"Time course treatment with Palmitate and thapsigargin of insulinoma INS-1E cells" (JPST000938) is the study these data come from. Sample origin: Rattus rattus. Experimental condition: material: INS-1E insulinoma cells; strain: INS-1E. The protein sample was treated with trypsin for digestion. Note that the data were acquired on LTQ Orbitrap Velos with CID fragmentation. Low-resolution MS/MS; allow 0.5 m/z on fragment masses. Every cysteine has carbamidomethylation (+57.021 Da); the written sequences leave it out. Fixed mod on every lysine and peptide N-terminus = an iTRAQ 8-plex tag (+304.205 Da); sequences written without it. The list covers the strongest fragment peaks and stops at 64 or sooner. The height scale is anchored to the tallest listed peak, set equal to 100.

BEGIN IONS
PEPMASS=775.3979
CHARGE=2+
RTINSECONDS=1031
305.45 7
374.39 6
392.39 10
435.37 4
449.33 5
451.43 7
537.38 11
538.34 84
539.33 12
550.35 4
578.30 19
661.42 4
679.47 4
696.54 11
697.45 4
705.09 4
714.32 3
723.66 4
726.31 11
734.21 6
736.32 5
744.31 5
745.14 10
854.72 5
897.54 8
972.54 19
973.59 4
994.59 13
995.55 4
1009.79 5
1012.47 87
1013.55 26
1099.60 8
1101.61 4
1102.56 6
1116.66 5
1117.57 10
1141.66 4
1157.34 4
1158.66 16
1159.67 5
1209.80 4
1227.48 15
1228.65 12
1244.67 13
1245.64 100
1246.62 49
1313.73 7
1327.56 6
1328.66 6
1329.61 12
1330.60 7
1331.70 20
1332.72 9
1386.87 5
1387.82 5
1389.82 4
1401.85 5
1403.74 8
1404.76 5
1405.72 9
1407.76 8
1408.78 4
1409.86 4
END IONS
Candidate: SGETW(+31.99)DSK (fairly high)
Molecular formula: C52[13C]14H104N16[15N]2O24
Cleavages seen: 7 of 7
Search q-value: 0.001
Measured neutral mass: 1548.781 Da
Order not shown by the fragments: none
Fragment annotation: 392.39 b1; 449.33 b2; 451.43 y1; 538.34 y2; 539.33 y2 M+1; 550.35 a3; 578.30 b3; 661.42 b4-H2O; 679.47 b4; 897.54 b5; 972.54 y5; 973.59 y5 M+1; 994.59 b6-H2O; 995.55 b6-H2O M+1; 1012.47 b6; 1013.55 b6 M+1; 1099.60 b7; 1101.61 y6; 1141.66 y7-NH3; 1158.66 y7; 1159.67 y7 M+1